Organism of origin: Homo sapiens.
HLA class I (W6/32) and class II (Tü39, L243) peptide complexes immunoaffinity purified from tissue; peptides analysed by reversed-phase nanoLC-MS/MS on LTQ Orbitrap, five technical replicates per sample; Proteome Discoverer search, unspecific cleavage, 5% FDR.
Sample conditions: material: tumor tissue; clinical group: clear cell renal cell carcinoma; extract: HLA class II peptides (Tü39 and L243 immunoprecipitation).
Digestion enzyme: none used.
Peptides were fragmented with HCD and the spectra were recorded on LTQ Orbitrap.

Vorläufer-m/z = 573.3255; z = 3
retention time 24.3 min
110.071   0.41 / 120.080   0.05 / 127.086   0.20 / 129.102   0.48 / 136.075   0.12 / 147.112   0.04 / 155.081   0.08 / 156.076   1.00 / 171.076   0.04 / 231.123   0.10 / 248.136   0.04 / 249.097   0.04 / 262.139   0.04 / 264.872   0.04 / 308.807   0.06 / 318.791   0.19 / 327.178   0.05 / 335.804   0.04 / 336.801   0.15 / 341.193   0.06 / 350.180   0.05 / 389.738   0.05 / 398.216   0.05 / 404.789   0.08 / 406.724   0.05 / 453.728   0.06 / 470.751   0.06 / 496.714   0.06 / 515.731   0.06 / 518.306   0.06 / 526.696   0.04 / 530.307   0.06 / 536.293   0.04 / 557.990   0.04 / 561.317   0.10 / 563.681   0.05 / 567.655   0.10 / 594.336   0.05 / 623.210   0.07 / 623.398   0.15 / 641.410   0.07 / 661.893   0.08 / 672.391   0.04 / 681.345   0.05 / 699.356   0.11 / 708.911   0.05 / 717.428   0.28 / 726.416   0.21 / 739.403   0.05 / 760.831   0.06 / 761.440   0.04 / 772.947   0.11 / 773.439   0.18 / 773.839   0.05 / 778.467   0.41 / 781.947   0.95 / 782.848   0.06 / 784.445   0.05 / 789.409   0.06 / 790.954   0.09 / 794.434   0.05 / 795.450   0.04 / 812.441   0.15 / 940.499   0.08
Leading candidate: EHRIYLQPGRLAKH - strong, 90%
Chemical formula: C77H124N26O19; Monoisotopic mass: 1716.9536 Da; Precursor error: +0.6 ppm; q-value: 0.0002; Source protein: Inter-alpha-trypsin inhibitor heavy chain H2 (ITIH2, P19823); Organism: Homo sapiens; Neutral mass: 1716.955 Da; Order not fixed by the main ion series: H2-I4, P8-K13
Annotated peaks:
110.071   0.41 (imm H) / 120.080   0.05 (none) / 127.086   0.20 (internal PG-CO) / 129.102   0.48 (none) / 136.075   0.12 (imm Y) / 147.112   0.04 (none) / 155.081   0.08 (internal PG) / 156.076   1.00 (y1) / 171.076   0.04 (none) / 231.123   0.10 (none) / 248.136   0.04 (none) / 249.097   0.04 (b2-H2O) / 262.139   0.04 (none) / 264.872   0.04 (none) / 308.807   0.06 (none) / 318.791   0.19 (none) / 327.178   0.05 (none) / 335.804   0.04 (none) / 336.801   0.15 (none) / 341.193   0.06 (none) / 350.180   0.05 (b5++) / 389.738   0.05 (y7++) / 398.216   0.05 (none) / 404.789   0.08 (none) / 406.724   0.05 (b6++) / 453.728   0.06 (none) / 470.751   0.06 (b7++) / 496.714   0.06 (none) / 515.731   0.06 (none) / 518.306   0.06 (none) / 526.696   0.04 (none) / 530.307   0.06 (y13+++) / 536.293   0.04 (b4) / 557.990   0.04 (none) / 561.317   0.10 (none) / 563.681   0.05 (none) / 567.655   0.10 (none) / 594.336   0.05 (none) / 623.210   0.07 (none) / 623.398   0.15 (internal PGRLAK) / 641.410   0.07 (none) / 661.893   0.08 (none) / 672.391   0.04 (none) / 681.345   0.05 (b5-H2O) / 699.356   0.11 (b5) / 708.911   0.05 (none) / 717.428   0.28 (none) / 726.416   0.21 (none) / 739.403   0.05 (none) / 760.831   0.06 (none) / 761.440   0.04 (y7-NH3) / 772.947   0.11 (b13-H2O++) / 773.439   0.18 (b13-NH3++) / 773.839   0.05 (none) / 778.467   0.41 (y7) / 781.947   0.95 (b13++) / 782.848   0.06 (none) / 784.445   0.05 (a6) / 789.409   0.06 (none) / 790.954   0.09 (none) / 794.434   0.05 (b6-H2O) / 795.450   0.04 (none) / 812.441   0.15 (b6) / 940.499   0.08 (b7)